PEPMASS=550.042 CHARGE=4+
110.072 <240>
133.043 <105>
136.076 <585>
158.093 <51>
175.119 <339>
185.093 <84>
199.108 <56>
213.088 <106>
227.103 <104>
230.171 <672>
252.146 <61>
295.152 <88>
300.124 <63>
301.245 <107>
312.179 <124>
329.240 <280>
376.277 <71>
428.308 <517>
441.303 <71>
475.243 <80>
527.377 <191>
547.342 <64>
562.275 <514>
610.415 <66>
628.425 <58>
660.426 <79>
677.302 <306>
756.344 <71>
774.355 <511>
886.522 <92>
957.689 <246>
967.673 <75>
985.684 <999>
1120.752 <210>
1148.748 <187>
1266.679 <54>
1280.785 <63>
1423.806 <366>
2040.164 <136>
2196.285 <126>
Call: [TMT6plex]-VVVTK[TMT6plex]YC[Carbamidomethyl]DPDSYHR (almost certain, 99%)
Modified residues: a TMT 6/10/11-plex tag on the N-terminus, a TMT 6/10/11-plex tag on K5 and carbamidomethylation on C7 | Elemental formula: C92[13C]8H155N23[15N]2O28S | Theoretical neutral mass: 2196.1403 Da | Share of listed intensity explained: 87% | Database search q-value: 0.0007 | From protein: Splicing factor U2AF 65 kDa subunit (U2AF2, P26368) | Protein's organism: Homo sapiens | Measured neutral mass: 2196.139 Da
Peaks accounted for:
- b5, 985.684
- tag ion, 230.171
- Imm-Y, 136.076
- b2, 428.308
- y4, 562.275
- y6, 774.355
- b8, 1423.806
- y1, 175.119
- y5, 677.302
- b1, 329.240
- a5, 957.689
- Imm-H, 110.072
- a6, 1120.752
- b3, 527.377
- b6, 1148.748
- y2, 312.179
- a1, 301.245
- internal DP, 213.088
- Imm-C(cam), 133.043
- y2-NH3, 295.152
- internal DP-CO, 185.093
- y3, 475.243
- b5-H2O, 967.673
- y6-H2O, 756.344
- b4-H2O, 610.415
- b4, 628.425
- y1-NH3, 158.093

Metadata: Organism: Homo sapiens. Recorded for this sample: strain: iPSC line with NKX2-1 GFP and SFTPC tdTomato reporters; material: iPSC-derived alveolar epithelial type 2 cells; genotype: doxycycline-inducible KRAS G12D in AAVS1; extract: whole proteome; tmt mix: doxycycline vs vehicle. Proteins were subjected to digestion with trypsin. Instrument | Q Exactive HF-X. Multiply charged fragments may be listed at their singly charged m/z, since the data were charge-deconvoluted.